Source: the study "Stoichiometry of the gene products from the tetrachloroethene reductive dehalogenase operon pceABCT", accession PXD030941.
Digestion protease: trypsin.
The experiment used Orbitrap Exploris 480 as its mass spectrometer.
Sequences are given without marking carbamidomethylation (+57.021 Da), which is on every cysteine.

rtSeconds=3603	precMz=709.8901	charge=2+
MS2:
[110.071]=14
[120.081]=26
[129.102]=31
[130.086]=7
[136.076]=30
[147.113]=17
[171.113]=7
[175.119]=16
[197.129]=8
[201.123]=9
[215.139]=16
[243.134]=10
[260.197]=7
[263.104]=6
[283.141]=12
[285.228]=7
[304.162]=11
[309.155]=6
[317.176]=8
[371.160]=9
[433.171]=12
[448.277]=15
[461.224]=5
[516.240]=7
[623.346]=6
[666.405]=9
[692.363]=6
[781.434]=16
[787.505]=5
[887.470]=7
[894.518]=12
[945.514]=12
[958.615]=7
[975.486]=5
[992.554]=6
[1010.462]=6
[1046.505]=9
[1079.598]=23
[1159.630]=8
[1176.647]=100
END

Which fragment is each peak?
175.119 -> y1 +R, 666.405 -> y5, 781.434 -> y6 +D, 894.518 -> y7 +L, 1079.598 -> y9 +GQ, 1176.647 -> y10 +P, 243.134 -> b2 +IE, 1159.630 -> y10-NH3, 215.139 -> a2, 283.141 -> PGQ internal, 110.071 -> imm H

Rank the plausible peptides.
IEPGQLDQLLHR
Confidence: near certain, 99%

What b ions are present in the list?
b2.

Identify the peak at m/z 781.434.
m/z 781.434 represents y6, namely the last 6 residues (DQLLHR), charge 1+.